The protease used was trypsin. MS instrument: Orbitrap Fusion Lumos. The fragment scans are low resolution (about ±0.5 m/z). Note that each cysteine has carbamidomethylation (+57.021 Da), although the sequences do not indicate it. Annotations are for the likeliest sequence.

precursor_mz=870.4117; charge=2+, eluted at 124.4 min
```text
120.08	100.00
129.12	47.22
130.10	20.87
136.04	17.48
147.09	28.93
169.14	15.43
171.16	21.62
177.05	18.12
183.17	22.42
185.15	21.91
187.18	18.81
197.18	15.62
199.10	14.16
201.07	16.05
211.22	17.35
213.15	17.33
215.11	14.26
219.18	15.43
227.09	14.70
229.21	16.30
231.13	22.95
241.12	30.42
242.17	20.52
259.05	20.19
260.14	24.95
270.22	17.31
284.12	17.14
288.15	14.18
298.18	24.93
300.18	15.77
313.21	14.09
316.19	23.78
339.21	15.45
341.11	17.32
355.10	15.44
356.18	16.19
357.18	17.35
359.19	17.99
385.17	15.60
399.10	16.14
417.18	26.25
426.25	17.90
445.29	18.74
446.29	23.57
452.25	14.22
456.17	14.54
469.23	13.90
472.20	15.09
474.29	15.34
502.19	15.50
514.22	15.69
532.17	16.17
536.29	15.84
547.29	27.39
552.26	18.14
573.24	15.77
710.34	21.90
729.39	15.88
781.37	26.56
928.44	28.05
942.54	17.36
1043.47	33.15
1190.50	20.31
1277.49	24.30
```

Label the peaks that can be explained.
147.09	y1 +K
260.14	y2 +L
359.19	y3 +V
446.29	y4 +S
547.29	y5 +T
710.34	y6 +Y
781.37	y7 +A
928.44	y8 +F
1043.47	y9 +D
1190.50	y10 +F
1277.49	y11 +S
259.05	b2 +EE
316.19	b3 +G
129.12	y1-H2O
341.11	y3-H2O
241.12	b2-H2O
532.17	b5-H2O
231.13	a2
288.15	a3
120.08	immonium F
136.04	immonium Y

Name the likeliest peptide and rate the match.
EEGFSFDFAYTSVLK
Reliability: 0.99